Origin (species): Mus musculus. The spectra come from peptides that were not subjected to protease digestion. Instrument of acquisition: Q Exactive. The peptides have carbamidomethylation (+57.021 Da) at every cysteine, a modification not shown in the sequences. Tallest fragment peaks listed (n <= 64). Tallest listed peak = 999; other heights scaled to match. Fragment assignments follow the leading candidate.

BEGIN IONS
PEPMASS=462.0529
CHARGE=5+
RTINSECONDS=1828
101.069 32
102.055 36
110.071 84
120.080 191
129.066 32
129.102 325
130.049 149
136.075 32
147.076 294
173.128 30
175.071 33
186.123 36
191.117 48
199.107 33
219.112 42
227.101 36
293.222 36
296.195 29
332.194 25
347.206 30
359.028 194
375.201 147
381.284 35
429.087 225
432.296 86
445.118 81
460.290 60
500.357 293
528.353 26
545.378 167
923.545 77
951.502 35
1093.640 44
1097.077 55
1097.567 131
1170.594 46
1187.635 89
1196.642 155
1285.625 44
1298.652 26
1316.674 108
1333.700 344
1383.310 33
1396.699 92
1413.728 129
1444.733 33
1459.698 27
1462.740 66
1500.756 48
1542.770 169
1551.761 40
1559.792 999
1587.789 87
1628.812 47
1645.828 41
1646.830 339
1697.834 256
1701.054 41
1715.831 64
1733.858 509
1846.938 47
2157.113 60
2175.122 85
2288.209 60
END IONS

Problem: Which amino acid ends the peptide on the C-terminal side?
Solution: Q (glutamine).

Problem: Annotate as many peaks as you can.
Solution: 147.076 y1 +Q | 332.194 y3 +GK | 1097.567 y10 | 1196.642 y11 +V | 1333.700 y12 +H | 1462.740 y13 +E | 1559.792 y14 +P | 1646.830 y15 +S | 1733.858 y16 +S | 1846.938 y17 +L | 1097.077 y20++ +KAF | 460.290 b4 | 129.066 y1-H2O | 130.049 y1-NH3 | 1316.674 y12-NH3 | 1444.733 y13-H2O | 1542.770 y14-NH3 | 1628.812 y15-H2O | 1715.831 y16-H2O | 2175.122 y20-H2O | 296.195 b3-NH3 | 432.296 a4 | 175.071 internal SS | 186.123 internal GK | 191.117 internal AF-CO | 199.107 internal PE-CO | 219.112 internal AF | 227.101 internal PE | 347.206 internal KAF | 101.069 immonium Q | 102.055 immonium E | 110.071 immonium H | 120.080 immonium F

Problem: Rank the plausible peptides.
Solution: IKAFLSSPEHVNRPINGNGKQ (99%)

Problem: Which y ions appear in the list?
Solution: y1, y3, y10, y11, y12, y13, y14, y15, y16, y17 and y20.